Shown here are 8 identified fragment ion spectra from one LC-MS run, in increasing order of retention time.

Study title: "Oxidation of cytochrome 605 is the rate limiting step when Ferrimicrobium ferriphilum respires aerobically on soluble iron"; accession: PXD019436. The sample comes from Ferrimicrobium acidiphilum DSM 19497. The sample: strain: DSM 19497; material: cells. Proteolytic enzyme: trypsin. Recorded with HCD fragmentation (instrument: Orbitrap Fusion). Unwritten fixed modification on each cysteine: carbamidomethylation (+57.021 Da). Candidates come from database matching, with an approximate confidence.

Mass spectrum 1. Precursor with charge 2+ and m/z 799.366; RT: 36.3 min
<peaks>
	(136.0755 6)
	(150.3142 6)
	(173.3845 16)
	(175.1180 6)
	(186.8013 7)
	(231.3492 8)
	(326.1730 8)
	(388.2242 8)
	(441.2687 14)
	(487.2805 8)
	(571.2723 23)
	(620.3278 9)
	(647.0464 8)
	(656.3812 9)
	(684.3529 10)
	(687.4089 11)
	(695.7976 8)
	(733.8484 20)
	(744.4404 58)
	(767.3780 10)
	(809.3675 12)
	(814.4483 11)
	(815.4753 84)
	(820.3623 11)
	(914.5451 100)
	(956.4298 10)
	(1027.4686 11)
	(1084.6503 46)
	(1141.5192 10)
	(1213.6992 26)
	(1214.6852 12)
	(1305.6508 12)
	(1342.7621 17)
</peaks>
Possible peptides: {"MPDLNAFDLESAM[Oxidation]K": "probable"}
Stretches of unproven order: P2-L4, D8-K14
Peak labels:
<peaks>
	(136.0755 6) [none]
	(150.3142 6) [none]
	(173.3845 16) [none]
	(175.1180 6) [none]
	(186.8013 7) [none]
	(231.3492 8) [none]
	(326.1730 8) [none]
	(388.2242 8) [none]
	(441.2687 14) [none]
	(487.2805 8) [none]
	(571.2723 23) [y10^2+]
	(620.3278 9) [none]
	(647.0464 8) [none]
	(656.3812 9) [none]
	(684.3529 10) [none]
	(687.4089 11) [none]
	(695.7976 8) [none]
	(733.8484 20) [y13^2+]
	(744.4404 58) [none]
	(767.3780 10) [none]
	(809.3675 12) [y7]
	(814.4483 11) [none]
	(815.4753 84) [none]
	(820.3623 11) [none]
	(914.5451 100) [none]
	(956.4298 10) [y8]
	(1027.4686 11) [y9]
	(1084.6503 46) [none]
	(1141.5192 10) [y10]
	(1213.6992 26) [none]
	(1214.6852 12) [none]
	(1305.6508 12) [none]
	(1342.7621 17) [none]
</peaks>
Probable second peptide in the scan: AAIEEGIVAGGGTALLR, 2+, precursor 799.45. Ions: 175.1180 = y1 | 684.3529 = b7 | 687.4089 = y7 | 815.4753 = y9 | 914.5451 = y10 | 1084.6503 = y12

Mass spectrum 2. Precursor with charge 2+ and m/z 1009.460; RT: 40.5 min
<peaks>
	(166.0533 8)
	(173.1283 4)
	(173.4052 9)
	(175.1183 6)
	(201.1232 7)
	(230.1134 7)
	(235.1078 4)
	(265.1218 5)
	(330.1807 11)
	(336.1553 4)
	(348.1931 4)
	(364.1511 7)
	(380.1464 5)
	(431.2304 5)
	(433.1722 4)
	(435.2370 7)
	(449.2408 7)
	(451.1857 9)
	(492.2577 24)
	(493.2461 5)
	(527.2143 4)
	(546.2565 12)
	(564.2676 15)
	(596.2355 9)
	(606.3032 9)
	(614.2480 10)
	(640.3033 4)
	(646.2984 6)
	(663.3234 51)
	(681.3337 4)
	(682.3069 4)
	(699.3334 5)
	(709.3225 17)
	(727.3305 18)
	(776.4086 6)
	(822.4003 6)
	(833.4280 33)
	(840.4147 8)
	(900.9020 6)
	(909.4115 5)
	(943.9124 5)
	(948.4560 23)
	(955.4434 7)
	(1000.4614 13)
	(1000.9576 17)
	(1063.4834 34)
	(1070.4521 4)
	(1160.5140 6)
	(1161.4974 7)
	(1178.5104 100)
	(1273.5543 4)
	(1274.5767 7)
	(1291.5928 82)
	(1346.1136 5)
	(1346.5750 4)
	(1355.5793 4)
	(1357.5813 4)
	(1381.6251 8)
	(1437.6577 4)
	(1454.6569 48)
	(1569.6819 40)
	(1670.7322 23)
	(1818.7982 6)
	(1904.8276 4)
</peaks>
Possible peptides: {"ISFTDYLDDDGLGNGPYR": "confident"}
Stretches of unproven order: P16-Y17
Peak labels:
<peaks>
	(166.0533 8) [none]
	(173.1283 4) [a2]
	(173.4052 9) [none]
	(175.1183 6) [y1]
	(201.1232 7) [b2]
	(230.1134 7) [none]
	(235.1078 4) [int(SF)]
	(265.1218 5) [none]
	(330.1807 11) [b3-18]
	(336.1553 4) [int(SFT)]
	(348.1931 4) [b3]
	(364.1511 7) [int(FTD)]
	(380.1464 5) [int(TDY)]
	(431.2304 5) [b4-18]
	(433.1722 4) [none]
	(435.2370 7) [y3]
	(449.2408 7) [b4]
	(451.1857 9) [int(SFTD)]
	(492.2577 24) [y4]
	(493.2461 5) [none]
	(527.2143 4) [int(FTDY)]
	(546.2565 12) [b5-18]
	(564.2676 15) [b5]
	(596.2355 9) [none]
	(606.3032 9) [y5]
	(614.2480 10) [none]
	(640.3033 4) [none]
	(646.2984 6) [y12^2+]
	(663.3234 51) [y6]
	(681.3337 4) [none]
	(682.3069 4) [none]
	(699.3334 5) [a6]
	(709.3225 17) [b6-18]
	(727.3305 18) [b6]
	(776.4086 6) [y7]
	(822.4003 6) [b7-18]
	(833.4280 33) [y8]
	(840.4147 8) [b7]
	(900.9020 6) [none]
	(909.4115 5) [y16^2+]
	(943.9124 5) [y17-18^2+]
	(948.4560 23) [y9]
	(955.4434 7) [b8]
	(1000.4614 13) [precursor-18^2+]
	(1000.9576 17) [precursor-17^2+]
	(1063.4834 34) [y10]
	(1070.4521 4) [none]
	(1160.5140 6) [none]
	(1161.4974 7) [none]
	(1178.5104 100) [y11]
	(1273.5543 4) [none]
	(1274.5767 7) [y12-17]
	(1291.5928 82) [y12]
	(1346.1136 5) [none]
	(1346.5750 4) [none]
	(1355.5793 4) [none]
	(1357.5813 4) [none]
	(1381.6251 8) [none]
	(1437.6577 4) [none]
	(1454.6569 48) [y13]
	(1569.6819 40) [y14]
	(1670.7322 23) [y15]
	(1818.7982 6) [none]
	(1904.8276 4) [y17]
</peaks>

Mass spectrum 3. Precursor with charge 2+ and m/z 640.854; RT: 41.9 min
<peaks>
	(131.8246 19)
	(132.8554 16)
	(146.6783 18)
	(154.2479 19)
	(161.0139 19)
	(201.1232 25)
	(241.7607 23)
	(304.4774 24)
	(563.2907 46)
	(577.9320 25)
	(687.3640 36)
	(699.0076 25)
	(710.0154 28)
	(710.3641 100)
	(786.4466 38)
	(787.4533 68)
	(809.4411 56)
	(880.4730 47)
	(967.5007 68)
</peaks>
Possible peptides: {"LSLSAVFPSFGR": "confident"}
Stretches of unproven order: L1-S2, P8-R12
Peak labels:
<peaks>
	(131.8246 19) [none]
	(132.8554 16) [none]
	(146.6783 18) [none]
	(154.2479 19) [none]
	(161.0139 19) [none]
	(201.1232 25) [b2]
	(241.7607 23) [none]
	(304.4774 24) [none]
	(563.2907 46) [y5]
	(577.9320 25) [none]
	(687.3640 36) [none]
	(699.0076 25) [none]
	(710.0154 28) [none]
	(710.3641 100) [y6]
	(786.4466 38) [none]
	(787.4533 68) [none]
	(809.4411 56) [y7]
	(880.4730 47) [y8]
	(967.5007 68) [y9]
</peaks>

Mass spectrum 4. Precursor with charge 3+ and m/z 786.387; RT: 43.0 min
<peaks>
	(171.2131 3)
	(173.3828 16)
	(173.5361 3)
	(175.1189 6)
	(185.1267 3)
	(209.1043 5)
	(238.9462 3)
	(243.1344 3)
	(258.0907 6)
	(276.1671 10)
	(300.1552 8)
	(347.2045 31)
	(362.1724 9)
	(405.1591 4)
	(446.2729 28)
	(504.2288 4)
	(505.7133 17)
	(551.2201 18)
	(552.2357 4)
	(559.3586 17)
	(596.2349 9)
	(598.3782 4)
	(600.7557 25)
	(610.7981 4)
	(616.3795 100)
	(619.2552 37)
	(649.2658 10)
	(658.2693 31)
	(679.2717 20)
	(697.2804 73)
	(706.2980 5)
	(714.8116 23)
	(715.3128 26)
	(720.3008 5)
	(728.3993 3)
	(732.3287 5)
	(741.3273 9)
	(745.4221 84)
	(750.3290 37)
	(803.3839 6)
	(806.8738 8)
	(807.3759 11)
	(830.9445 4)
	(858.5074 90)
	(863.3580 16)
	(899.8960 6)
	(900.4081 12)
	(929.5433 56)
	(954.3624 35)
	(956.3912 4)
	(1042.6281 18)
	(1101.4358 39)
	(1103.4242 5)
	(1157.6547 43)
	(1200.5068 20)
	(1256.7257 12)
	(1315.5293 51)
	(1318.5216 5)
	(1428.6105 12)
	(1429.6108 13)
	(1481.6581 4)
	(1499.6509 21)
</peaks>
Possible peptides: {"HAEEETPCFVDLALEGLVATR": "confident"}
Stretches of unproven order: H1-A2, P7-C8
Peak labels:
<peaks>
	(171.2131 3) [none]
	(173.3828 16) [none]
	(173.5361 3) [none]
	(175.1189 6) [y1]
	(185.1267 3) [none]
	(209.1043 5) [b2]
	(238.9462 3) [none]
	(243.1344 3) [int(LE)]
	(258.0907 6) [int(PC)]
	(276.1671 10) [y2]
	(300.1552 8) [int(DLA)]
	(347.2045 31) [y3]
	(362.1724 9) [int(FVD)]
	(405.1591 4) [int(PCF)]
	(446.2729 28) [y4]
	(504.2288 4) [int(PCFV)]
	(505.7133 17) [none]
	(551.2201 18) [b9^2+]
	(552.2357 4) [none]
	(559.3586 17) [y5]
	(596.2349 9) [b5]
	(598.3782 4) [none]
	(600.7557 25) [b10^2+]
	(610.7981 4) [none]
	(616.3795 100) [y6]
	(619.2552 37) [int(PCFVD)]
	(649.2658 10) [b11-18^2+]
	(658.2693 31) [b11^2+]
	(679.2717 20) [b6-18]
	(697.2804 73) [b6]
	(706.2980 5) [none]
	(714.8116 23) [b12^2+]
	(715.3128 26) [b12^2+ M+1]
	(720.3008 5) [none]
	(728.3993 3) [y7-17]
	(732.3287 5) [none]
	(741.3273 9) [b13-18^2+]
	(745.4221 84) [y7]
	(750.3290 37) [b13^2+]
	(803.3839 6) [none]
	(806.8738 8) [b14^2+]
	(807.3759 11) [b14^2+ M+1]
	(830.9445 4) [y15^2+]
	(858.5074 90) [y8]
	(863.3580 16) [none]
	(899.8960 6) [b16^2+]
	(900.4081 12) [none]
	(929.5433 56) [y9]
	(954.3624 35) [b8]
	(956.3912 4) [none]
	(1042.6281 18) [y10]
	(1101.4358 39) [b9]
	(1103.4242 5) [none]
	(1157.6547 43) [y11]
	(1200.5068 20) [b10]
	(1256.7257 12) [y12]
	(1315.5293 51) [b11]
	(1318.5216 5) [none]
	(1428.6105 12) [b12]
	(1429.6108 13) [b12 M+1]
	(1481.6581 4) [none]
	(1499.6509 21) [b13]
</peaks>

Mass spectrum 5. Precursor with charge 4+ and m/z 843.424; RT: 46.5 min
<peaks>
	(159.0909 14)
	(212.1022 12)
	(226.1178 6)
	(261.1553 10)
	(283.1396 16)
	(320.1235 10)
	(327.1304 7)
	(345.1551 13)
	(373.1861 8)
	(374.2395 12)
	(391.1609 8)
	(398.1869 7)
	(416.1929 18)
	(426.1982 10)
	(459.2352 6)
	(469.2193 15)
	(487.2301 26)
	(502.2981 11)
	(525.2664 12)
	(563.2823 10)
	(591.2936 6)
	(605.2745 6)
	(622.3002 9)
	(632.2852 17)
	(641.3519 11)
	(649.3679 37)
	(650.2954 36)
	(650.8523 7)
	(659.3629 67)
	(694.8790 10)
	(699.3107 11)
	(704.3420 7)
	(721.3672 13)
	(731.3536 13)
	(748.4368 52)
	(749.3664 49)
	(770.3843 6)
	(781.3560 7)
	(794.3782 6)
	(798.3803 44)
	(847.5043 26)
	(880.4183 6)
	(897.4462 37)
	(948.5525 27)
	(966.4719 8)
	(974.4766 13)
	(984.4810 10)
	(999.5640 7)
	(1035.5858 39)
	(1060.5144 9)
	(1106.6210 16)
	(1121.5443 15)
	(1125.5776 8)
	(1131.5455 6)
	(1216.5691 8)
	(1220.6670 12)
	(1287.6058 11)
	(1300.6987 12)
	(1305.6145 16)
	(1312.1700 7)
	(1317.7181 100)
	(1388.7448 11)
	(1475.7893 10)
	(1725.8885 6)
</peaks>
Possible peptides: {"SAWAAYVPGAFPDNVVSYSAPNASTVVFQLNK": "confident"}
Stretches of unproven order: S1-W3, P8-A10, P12-V16, S17-Y18, N31-K32
Peak labels:
<peaks>
	(159.0909 14) [imm W]
	(212.1022 12) [int(PN)]
	(226.1178 6) [int(PGA)]
	(261.1553 10) [y2]
	(283.1396 16) [int(APN)]
	(320.1235 10) [none]
	(327.1304 7) [int(PDN)]
	(345.1551 13) [b3]
	(373.1861 8) [int(PGAF)]
	(374.2395 12) [y3]
	(391.1609 8) [none]
	(398.1869 7) [b4-18]
	(416.1929 18) [b4]
	(426.1982 10) [int(PDNV)]
	(459.2352 6) [a5]
	(469.2193 15) [b5-18]
	(487.2301 26) [b5]
	(502.2981 11) [y4]
	(525.2664 12) [int(PDNVV)]
	(563.2823 10) [none]
	(591.2936 6) [none]
	(605.2745 6) [none]
	(622.3002 9) [a6]
	(632.2852 17) [b6-18]
	(641.3519 11) [none]
	(649.3679 37) [y5]
	(650.2954 36) [b6]
	(650.8523 7) [y12-17^2+]
	(659.3629 67) [y12^2+]
	(694.8790 10) [y13^2+]
	(699.3107 11) [none]
	(704.3420 7) [none]
	(721.3672 13) [a7]
	(731.3536 13) [b7-18]
	(748.4368 52) [y6]
	(749.3664 49) [b7]
	(770.3843 6) [none]
	(781.3560 7) [none]
	(794.3782 6) [none]
	(798.3803 44) [none]
	(847.5043 26) [y7]
	(880.4183 6) [none]
	(897.4462 37) [none]
	(948.5525 27) [y8]
	(966.4719 8) [none]
	(974.4766 13) [b10]
	(984.4810 10) [none]
	(999.5640 7) [none]
	(1035.5858 39) [y9]
	(1060.5144 9) [none]
	(1106.6210 16) [y10]
	(1121.5443 15) [b11]
	(1125.5776 8) [y21^2+]
	(1131.5455 6) [none]
	(1216.5691 8) [none]
	(1220.6670 12) [y11]
	(1287.6058 11) [none]
	(1300.6987 12) [y12-17]
	(1305.6145 16) [none]
	(1312.1700 7) [none]
	(1317.7181 100) [y12]
	(1388.7448 11) [y13]
	(1475.7893 10) [y14]
	(1725.8885 6) [y16]
</peaks>

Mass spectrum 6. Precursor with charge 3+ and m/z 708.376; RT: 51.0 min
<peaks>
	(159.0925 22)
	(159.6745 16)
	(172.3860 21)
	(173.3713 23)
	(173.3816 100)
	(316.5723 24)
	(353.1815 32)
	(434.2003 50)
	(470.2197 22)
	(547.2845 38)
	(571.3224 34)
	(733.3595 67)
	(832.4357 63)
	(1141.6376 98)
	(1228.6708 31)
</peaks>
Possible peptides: {"EQLAPENISPLVVWLGSDR": "probable"}
Stretches of unproven order: E1-I8, P10-V12, G16-R19
Peak labels:
<peaks>
	(159.0925 22) [imm W]
	(159.6745 16) [none]
	(172.3860 21) [none]
	(173.3713 23) [none]
	(173.3816 100) [none]
	(316.5723 24) [none]
	(353.1815 32) [b3-18]
	(434.2003 50) [y4]
	(470.2197 22) [none]
	(547.2845 38) [y5]
	(571.3224 34) [y10^2+]
	(733.3595 67) [y6]
	(832.4357 63) [y7]
	(1141.6376 98) [y10]
	(1228.6708 31) [y11]
</peaks>

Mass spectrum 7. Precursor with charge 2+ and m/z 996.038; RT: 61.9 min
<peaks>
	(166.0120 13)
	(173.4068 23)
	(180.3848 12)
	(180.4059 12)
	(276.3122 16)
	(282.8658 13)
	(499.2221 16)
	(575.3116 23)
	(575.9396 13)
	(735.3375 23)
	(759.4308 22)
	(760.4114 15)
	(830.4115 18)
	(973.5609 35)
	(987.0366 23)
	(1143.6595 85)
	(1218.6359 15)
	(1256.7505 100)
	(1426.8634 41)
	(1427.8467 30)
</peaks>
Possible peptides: {"YEGSGAGILGLTIAIEEVAK": "probable"}
Stretches of unproven order: Y1-A6, G7-I8, G10-L11, T12-I13, A14-I15, E16-K20
Peak labels:
<peaks>
	(166.0120 13) [none]
	(173.4068 23) [none]
	(180.3848 12) [none]
	(180.4059 12) [none]
	(276.3122 16) [none]
	(282.8658 13) [none]
	(499.2221 16) [none]
	(575.3116 23) [y5]
	(575.9396 13) [none]
	(735.3375 23) [b8]
	(759.4308 22) [y7]
	(760.4114 15) [none]
	(830.4115 18) [b9-18]
	(973.5609 35) [y9]
	(987.0366 23) [precursor-18^2+]
	(1143.6595 85) [y11]
	(1218.6359 15) [none]
	(1256.7505 100) [y12]
	(1426.8634 41) [y14]
	(1427.8467 30) [none]
</peaks>

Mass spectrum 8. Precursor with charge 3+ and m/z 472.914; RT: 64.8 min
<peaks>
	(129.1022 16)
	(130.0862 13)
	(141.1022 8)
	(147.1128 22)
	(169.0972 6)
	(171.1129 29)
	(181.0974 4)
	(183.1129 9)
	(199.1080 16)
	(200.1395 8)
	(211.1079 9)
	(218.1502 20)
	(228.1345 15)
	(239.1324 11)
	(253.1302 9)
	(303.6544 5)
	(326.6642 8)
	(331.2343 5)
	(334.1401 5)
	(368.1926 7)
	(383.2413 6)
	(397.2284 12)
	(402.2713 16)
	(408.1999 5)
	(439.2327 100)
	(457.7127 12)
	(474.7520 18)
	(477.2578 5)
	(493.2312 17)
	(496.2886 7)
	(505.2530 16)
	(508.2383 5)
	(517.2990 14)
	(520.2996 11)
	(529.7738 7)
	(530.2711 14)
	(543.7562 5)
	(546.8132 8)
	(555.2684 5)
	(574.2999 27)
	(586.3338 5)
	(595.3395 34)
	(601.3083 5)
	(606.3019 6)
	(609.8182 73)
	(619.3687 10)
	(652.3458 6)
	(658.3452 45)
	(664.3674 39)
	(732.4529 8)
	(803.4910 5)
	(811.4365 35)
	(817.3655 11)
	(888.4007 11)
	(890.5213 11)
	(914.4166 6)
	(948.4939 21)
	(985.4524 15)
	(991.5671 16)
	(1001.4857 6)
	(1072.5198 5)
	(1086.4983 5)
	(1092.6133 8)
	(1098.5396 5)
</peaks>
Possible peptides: {"TPAAQHFFDALAK": "confident"}
Stretches of unproven order: A4-Q5
Peak labels:
<peaks>
	(129.1022 16) [y1-18]
	(130.0862 13) [y1-17]
	(141.1022 8) [int(PA-28)]
	(147.1128 22) [y1]
	(169.0972 6) [int(PA)]
	(171.1129 29) [a2]
	(181.0974 4) [b2-18]
	(183.1129 9) [none]
	(199.1080 16) [b2]
	(200.1395 8) [y2-18]
	(211.1079 9) [none]
	(218.1502 20) [y2]
	(228.1345 15) [none]
	(239.1324 11) [none]
	(253.1302 9) [none]
	(303.6544 5) [b6^2+]
	(326.6642 8) [none]
	(331.2343 5) [y3]
	(334.1401 5) [int(FDA)]
	(368.1926 7) [int(PAAQ)]
	(383.2413 6) [none]
	(397.2284 12) [none]
	(402.2713 16) [y4]
	(408.1999 5) [int(AAQH)]
	(439.2327 100) [y12^3+]
	(457.7127 12) [none]
	(474.7520 18) [y8^2+]
	(477.2578 5) [none]
	(493.2312 17) [none]
	(496.2886 7) [none]
	(505.2530 16) [int(PAAQH)]
	(508.2383 5) [b9^2+]
	(517.2990 14) [y5]
	(520.2996 11) [none]
	(529.7738 7) [y9-18^2+]
	(530.2711 14) [y9-17^2+]
	(543.7562 5) [b10^2+]
	(546.8132 8) [none]
	(555.2684 5) [none]
	(574.2999 27) [y10^2+]
	(586.3338 5) [none]
	(595.3395 34) [none]
	(601.3083 5) [y11-17^2+]
	(606.3019 6) [b6]
	(609.8182 73) [y11^2+]
	(619.3687 10) [none]
	(652.3458 6) [none]
	(658.3452 45) [y12^2+]
	(664.3674 39) [y6]
	(732.4529 8) [none]
	(803.4910 5) [none]
	(811.4365 35) [y7]
	(817.3655 11) [none]
	(888.4007 11) [none]
	(890.5213 11) [none]
	(914.4166 6) [none]
	(948.4939 21) [y8]
	(985.4524 15) [none]
	(991.5671 16) [none]
	(1001.4857 6) [none]
	(1072.5198 5) [none]
	(1086.4983 5) [b10]
	(1092.6133 8) [none]
	(1098.5396 5) [none]
</peaks>
Probable second peptide in the scan: INPTTSAIVHHVK, 3+, precursor 472.94. Ions: 228.1345 = b2 | 383.2413 = y3 | 520.2996 = y4 | 619.3687 = y5 | 732.4529 = y6 | 803.4910 = y7 | 890.5213 = y8 | 991.5671 = y9 | 1092.6133 = y10